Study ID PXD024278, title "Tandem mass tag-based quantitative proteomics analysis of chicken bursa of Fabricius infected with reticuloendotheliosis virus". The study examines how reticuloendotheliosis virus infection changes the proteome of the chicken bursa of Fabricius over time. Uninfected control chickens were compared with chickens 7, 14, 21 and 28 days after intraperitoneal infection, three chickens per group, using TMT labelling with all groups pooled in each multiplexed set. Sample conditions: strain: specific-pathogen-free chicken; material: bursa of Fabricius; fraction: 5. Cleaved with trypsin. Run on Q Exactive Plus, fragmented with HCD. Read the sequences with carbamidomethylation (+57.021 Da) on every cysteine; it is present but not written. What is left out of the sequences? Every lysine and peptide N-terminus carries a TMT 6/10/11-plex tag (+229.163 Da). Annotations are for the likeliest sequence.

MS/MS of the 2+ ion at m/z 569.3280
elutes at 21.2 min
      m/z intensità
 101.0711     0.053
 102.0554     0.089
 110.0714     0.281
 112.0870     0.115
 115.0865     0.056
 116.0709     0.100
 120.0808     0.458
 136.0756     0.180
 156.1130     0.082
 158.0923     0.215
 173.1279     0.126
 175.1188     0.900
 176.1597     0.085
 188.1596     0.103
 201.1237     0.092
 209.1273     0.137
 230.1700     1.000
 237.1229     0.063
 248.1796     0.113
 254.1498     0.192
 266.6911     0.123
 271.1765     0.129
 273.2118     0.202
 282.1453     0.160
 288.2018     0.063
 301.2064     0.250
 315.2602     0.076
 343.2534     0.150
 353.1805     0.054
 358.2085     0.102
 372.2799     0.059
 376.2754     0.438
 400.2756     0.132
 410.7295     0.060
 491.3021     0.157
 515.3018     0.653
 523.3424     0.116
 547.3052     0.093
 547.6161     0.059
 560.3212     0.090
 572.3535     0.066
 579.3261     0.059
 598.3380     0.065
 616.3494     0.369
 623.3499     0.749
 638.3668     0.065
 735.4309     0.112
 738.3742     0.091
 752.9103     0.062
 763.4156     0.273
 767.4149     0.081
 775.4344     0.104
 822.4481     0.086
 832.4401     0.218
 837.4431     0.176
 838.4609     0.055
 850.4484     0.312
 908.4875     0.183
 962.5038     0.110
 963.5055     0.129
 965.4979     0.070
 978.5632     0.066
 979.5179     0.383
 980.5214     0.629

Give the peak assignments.
mz,ion
175.12,y1+
288.20,y2+
623.35,y5+
738.37,y6+
837.44,y7+
301.21,b1+
400.28,b2+
515.30,b3+
616.35,b4+
763.42,b5+
850.45,b6+
158.09,y1-NH3+
271.18,y2-NH3+
358.21,y3-NH3+
598.34,b4-H2O+
832.44,b6-H2O+
273.21,a1+
372.28,a2+
822.45,a6+
560.32,p-H2O++
173.13,internal SL-CO
201.12,internal SL
112.09,Imm-R-NH3
120.08,Imm-F
230.17,intact tag

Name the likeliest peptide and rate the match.
1. AVDTFSLR 99%

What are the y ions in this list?
y1, y2, y5, y6 and y7.

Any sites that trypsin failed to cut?
Missed sites: 0.